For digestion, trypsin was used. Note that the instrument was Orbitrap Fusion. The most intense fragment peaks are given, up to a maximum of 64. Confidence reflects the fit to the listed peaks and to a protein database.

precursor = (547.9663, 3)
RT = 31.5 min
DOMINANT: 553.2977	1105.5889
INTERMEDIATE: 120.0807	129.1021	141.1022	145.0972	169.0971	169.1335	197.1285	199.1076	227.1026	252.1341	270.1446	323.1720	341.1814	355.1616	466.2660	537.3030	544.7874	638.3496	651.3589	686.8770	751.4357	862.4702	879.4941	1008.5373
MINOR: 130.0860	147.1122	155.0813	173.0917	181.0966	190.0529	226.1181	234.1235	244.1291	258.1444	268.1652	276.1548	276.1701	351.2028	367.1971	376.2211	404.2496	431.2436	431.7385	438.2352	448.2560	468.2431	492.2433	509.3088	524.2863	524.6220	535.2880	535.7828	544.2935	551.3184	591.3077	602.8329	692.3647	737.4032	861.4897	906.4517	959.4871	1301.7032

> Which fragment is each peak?
120.08 [Imm-F]; 129.10 [y1-H2O]; 130.09 [y1-NH3]; 141.10 [a2]; 145.10 [int TA-CO]; 147.11 [y1]; 155.08 [int TA-H2O]; 169.10 [b2]; 169.13 [int PV-CO]; 173.09 [int TA]; 181.10 [int PT-H2O]; 197.13 [int PV]; 199.11 [int PT]; 227.10 [int PE]; 252.13 [b3-H2O]; 258.14 [y2-H2O]; 268.17 [int APV]; 270.14 [b3]; 276.15 [y2]; 276.17 [int FK]; 323.17 [b4-H2O]; 341.18 [b4]; 355.16 [int PEQ]; 367.20 [int PTAP]; 376.22 [y6^2]; 404.25 [y3]; 431.24 [y7-H2O^2]; 431.74 [y7-NH3^2]; 438.24 [b5]; 466.27 [int PTAPV]; 468.24 [int PEQL]; 492.24 [int SFKE]; 509.31 [a6]; 524.29 [y14^3]; 524.62 [y14^3 13C]; 537.30 [b6]; 544.29 [y9-H2O^2]; 544.79 [y9-NH3^2]; 551.32 [y4]; 553.30 [y9^2]; 602.83 [y10^2]; 638.35 [y5]; 651.36 [y11^2]; 686.88 [y12^2]; 737.40 [y13^2]; 751.44 [y6]; 861.49 [y7-H2O]; 862.47 [y7-NH3]; 879.49 [y7]; 1008.54 [y8]; 1105.59 [y9]; 1301.70 [y11]

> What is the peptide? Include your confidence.
- APTAPVPEQLSFKEK | 0.99